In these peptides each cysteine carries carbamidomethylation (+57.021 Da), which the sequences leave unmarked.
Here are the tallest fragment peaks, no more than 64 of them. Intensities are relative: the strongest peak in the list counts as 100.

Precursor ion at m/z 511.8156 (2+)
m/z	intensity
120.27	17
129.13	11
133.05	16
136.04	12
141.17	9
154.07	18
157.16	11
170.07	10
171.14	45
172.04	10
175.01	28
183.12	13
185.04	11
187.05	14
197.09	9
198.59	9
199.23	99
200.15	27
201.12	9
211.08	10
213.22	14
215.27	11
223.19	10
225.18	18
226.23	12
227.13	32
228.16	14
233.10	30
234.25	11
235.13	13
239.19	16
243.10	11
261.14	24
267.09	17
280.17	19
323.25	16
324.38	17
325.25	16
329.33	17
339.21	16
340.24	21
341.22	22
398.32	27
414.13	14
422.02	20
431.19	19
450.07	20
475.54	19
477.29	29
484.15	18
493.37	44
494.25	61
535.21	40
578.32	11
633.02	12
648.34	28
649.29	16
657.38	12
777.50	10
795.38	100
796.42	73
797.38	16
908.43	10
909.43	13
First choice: LIFLNFVR picked at isotope +1 (80%); or QVPPILLDK (15%)
Labelled peaks, taking the likeliest candidate: 175.01 = y1, 199.23 = a2, 227.13 = b2, 398.32 = y6²⁺, 535.21 = y4, 648.34 = y5, 649.29 = y5 isotope, 795.38 = y6, 908.43 = y7

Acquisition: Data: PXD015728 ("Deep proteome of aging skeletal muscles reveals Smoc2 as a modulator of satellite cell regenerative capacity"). The material is from Homo sapiens. Peptides were generated by digestion with trypsin. Run on Orbitrap Fusion Lumos. The fragment scans are low resolution (about ±0.5 m/z).